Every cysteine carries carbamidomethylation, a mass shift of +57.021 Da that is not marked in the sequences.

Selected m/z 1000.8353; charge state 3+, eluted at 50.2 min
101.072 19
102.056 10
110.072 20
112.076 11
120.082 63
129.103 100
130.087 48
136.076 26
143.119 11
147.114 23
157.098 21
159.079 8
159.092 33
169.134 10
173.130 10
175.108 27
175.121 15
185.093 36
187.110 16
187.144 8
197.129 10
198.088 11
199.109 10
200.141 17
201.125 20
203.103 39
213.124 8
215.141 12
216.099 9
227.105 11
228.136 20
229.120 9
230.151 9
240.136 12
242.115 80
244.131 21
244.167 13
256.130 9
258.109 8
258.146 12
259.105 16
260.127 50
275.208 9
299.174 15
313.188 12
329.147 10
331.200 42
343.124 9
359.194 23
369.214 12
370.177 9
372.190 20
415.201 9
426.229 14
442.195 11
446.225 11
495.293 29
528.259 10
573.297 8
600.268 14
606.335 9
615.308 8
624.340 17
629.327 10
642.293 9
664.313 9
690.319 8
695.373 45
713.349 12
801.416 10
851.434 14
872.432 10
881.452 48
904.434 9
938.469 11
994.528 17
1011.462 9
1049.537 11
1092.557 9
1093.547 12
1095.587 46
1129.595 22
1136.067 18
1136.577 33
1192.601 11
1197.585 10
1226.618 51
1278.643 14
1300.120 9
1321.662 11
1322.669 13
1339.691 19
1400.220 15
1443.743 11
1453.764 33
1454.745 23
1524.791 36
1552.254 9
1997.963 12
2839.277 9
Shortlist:
* TTGVSGNLSSVGSDTLANLMTLWAEGYKK (confidence 0.99)
Mods: none; Formula: C130H210N34O45S; Error: -2.3 ppm; Explained intensity: 68%; Bond coverage: 20 of 28; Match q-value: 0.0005; Measured neutral mass: 2999.484 Da; Residues the ladder does not order: G6-N7, V11-L16, G26-Y27
Explained peaks:
* 102.06 = E immonium
* 129.10 = y1-H2O
* 130.09 = y1-NH3
* 136.08 = Y immonium
* 147.11 = y1
* 157.10 = GV internal
* 159.09 = W immonium
* 173.13 = LS-CO internal
* 175.11 = a2
* 185.09 = b2-H2O
* 187.11 = VS internal
* 187.14 = TL-CO internal
* 197.13 = TL-H2O internal
* 200.14 = NL-CO internal
* 201.13 = LS internal
* 203.10 = b2
* 215.14 = TL internal
* 228.14 = NL internal
* 240.14 = TGV-H2O internal
* 242.12 = b3-H2O
* 244.13 = GVS internal
* 258.11 = AEG internal
* 258.15 = TGV internal
* 259.11 = SGN internal
* 260.13 = b3
* 275.21 = y2
* 299.17 = LAN internal
* 331.20 = a4
* 359.19 = b4
* 372.19 = SGNL internal
* 446.23 = b5
* 495.29 = y4
* 600.27 = b7-NH3
* 606.34 = y5-H2O
* 624.34 = y5
* 695.37 = y6
* 713.35 = b8-NH3
* 881.45 = y7
* 904.43 = b10
* 994.53 = y8
* 1092.56 = y20++
* 1095.59 = y9
* 1136.07 = y21++
* 1136.58 = y21++ iso1
* 1192.60 = y22++
* 1226.62 = y10
* 1321.66 = y25++
* 1322.67 = y11-NH3
* 1339.69 = y11
* 1453.76 = y12
* 1524.79 = y13

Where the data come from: The peptides come from proteins digested with trypsin. Mass spectrometer: Q Exactive HF. Fragmentation method: HCD.